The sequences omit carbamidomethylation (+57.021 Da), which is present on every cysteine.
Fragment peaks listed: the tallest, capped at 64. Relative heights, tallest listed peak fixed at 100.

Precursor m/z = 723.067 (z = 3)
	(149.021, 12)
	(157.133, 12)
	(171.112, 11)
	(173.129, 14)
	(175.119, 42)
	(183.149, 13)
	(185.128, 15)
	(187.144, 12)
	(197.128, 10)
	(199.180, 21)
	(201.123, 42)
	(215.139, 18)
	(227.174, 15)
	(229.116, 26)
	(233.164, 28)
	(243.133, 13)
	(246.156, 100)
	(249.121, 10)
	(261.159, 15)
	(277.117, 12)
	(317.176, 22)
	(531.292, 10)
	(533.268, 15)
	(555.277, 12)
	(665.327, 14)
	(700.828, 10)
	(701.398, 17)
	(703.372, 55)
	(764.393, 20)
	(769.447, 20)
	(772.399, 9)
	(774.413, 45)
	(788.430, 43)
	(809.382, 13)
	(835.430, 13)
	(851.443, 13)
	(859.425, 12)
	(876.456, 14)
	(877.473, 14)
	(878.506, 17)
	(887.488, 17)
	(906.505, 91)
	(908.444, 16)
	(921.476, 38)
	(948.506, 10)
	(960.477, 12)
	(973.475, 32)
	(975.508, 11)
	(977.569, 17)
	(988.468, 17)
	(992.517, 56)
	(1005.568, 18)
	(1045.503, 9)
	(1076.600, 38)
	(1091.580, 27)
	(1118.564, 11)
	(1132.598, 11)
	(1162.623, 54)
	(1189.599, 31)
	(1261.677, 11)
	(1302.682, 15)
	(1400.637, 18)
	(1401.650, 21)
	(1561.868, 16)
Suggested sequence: KIALLDDHVAVAFAGLTADAR
Estimated confidence: very strong
Next best: none
Modified residues: none
Matched intensity: 57%
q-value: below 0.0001
Protein match: Proteasome subunit alpha type (G4LZ69)
Taxon: Schistosoma mansoni
Order taken from the database: K1-D7, G15-L16, T17-D19
Matched peaks: 157.133 is int(IA-CO), 171.112 is int(VA), 175.119 is y1, 185.128 is int(IA), 187.144 is int(LT-CO), 197.128 is int(LT-H2O), 199.180 is int(LL-CO), 201.123 is int(LD-CO), 215.139 is int(LT), 227.174 is int(LL), 229.116 is int(LD), 246.156 is y2, 533.268 is y5, 703.372 is y7, 769.447 is b7, 774.413 is y8, 878.506 is a8, 906.505 is b8, 921.476 is y9, 992.517 is y10, 1005.568 is b9, 1076.600 is b10, 1091.580 is y11, 1162.623 is y12, 1261.677 is y13

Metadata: Source organism: Schistosoma mansoni. Sample details: material: male head; time: adult, 45 days after mouse infection; sex: male. Protein digestion was performed with trypsin.